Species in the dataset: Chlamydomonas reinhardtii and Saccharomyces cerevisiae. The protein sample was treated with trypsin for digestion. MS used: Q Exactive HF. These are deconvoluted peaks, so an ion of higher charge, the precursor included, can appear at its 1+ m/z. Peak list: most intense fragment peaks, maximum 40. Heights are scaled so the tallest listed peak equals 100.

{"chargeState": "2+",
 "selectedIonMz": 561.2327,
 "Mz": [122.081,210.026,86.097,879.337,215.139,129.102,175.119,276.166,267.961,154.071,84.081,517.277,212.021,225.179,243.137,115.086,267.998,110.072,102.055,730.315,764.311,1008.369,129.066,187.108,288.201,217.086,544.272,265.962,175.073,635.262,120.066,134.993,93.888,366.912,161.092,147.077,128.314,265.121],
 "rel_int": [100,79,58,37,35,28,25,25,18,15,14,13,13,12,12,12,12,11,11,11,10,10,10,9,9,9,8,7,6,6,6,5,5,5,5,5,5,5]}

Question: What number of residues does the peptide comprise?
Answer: The peptide has 9 residues.

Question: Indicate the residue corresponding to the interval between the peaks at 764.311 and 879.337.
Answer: For a gap of 115.026, the match is aspartate (D), with residue mass 115.027.

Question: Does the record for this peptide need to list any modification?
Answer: None to report.

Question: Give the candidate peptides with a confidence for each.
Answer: IEDEEDDTR
Probability correct: 0.99

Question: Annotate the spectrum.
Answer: y1 at 175.119 | y2 at 276.166 | y5 at 635.262 | y6 at 764.311 | y7 at 879.337 | y8 at 1008.369 | b2 at 243.137 | a2 at 215.139 | immonium L/I at 86.097 | immonium E at 102.055

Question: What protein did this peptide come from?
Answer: Protein HOS4 (HOS4, P40480, Saccharomyces cerevisiae), residues 703 to 711.

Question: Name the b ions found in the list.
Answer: b2.

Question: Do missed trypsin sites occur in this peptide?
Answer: No site was missed.